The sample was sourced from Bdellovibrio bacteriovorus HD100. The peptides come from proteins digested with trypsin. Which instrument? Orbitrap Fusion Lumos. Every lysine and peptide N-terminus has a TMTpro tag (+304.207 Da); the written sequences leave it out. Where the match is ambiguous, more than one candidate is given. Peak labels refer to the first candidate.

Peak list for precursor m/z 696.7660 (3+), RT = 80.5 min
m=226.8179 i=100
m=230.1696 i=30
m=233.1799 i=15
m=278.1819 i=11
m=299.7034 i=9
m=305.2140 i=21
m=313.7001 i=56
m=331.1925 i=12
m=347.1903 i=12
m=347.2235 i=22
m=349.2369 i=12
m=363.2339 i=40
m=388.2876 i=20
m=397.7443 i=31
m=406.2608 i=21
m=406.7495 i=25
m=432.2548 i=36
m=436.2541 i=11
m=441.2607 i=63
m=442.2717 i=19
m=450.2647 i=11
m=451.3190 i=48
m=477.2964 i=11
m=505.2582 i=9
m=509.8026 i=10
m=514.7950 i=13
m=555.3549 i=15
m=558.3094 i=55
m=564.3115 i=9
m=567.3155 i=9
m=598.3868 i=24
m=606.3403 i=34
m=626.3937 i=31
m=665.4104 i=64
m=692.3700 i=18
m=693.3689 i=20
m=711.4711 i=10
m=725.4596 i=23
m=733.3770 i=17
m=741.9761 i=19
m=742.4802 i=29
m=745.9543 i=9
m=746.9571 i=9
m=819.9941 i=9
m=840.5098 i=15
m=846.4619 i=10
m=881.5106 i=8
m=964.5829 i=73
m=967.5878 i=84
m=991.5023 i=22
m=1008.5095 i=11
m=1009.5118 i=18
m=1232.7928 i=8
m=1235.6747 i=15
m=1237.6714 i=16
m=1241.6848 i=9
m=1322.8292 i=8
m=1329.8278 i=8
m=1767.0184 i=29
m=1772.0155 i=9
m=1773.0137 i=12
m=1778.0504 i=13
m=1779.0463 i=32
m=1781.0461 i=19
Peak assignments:
  305.2140 whole tag
  406.2608 b1
  451.3190 y1
  477.2964 b2
  598.3868 y2
  606.3403 b3
  711.4711 y3
  741.9761 y7++
  742.4802 y7++ 13C
  745.9543 b8++
  840.5098 y4
Potential peptides:
1. TAEPLKELFK - 90%
PTMs: only the fixed ones
Chemical formula: C79[13C]21H165N15[15N]6O25
Precursor mass error: -2.4 ppm
Intensity explained: 16%
Cleavages seen: 7 of 9
From protein: tRNA (guanine-N(1)-)-methyltransferase (trmD, Q6ML97)
Position in protein: 241-250